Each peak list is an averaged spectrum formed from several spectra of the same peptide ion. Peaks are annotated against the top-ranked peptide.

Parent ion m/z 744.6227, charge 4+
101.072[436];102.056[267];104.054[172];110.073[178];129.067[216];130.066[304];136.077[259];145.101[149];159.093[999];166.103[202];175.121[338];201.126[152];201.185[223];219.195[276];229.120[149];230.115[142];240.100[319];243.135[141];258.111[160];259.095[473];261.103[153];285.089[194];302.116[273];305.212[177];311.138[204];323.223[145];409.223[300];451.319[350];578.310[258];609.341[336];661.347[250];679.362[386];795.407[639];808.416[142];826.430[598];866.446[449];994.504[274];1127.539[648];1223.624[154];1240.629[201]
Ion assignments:
175.121  y1 +R
409.223  y3 +SF
609.341  y5 +TV
795.407  y7 +GE
866.446  y8 +A
994.504  y9 +Q
578.310  b3 +[iTRAQ8plex]-SGE
679.362  b4 +T
826.430  b5 +F
1127.539  b7 +WD
1240.629  b8 +L
661.347  b4-H2O
808.416  b5-H2O
129.067  internal AG
201.126  internal TV
229.120  internal DL
230.115  internal TQ
240.100  internal EQ-H2O
243.135  internal LE
258.111  internal EQ
302.116  internal WD
101.072  Imm-Q
102.056  Imm-E
159.093  Imm-W
305.212  intact tag
Best hit: [iTRAQ8plex]-SGETFWDLLEQAATQQAGETVSFR - firm
Modified residues: an iTRAQ 8-plex tag on the N-terminus | Calculated mass: 2974.4615 Da | Cleavages seen: 11 of 23 | Protein: Iron-sulfur cluster assembly protein CyaY (cyaY, P27838) | Residues: 83-106 | Species: Escherichia coli

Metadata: Sample source (organism): Escherichia coli. Ion dissociation was performed by HCD.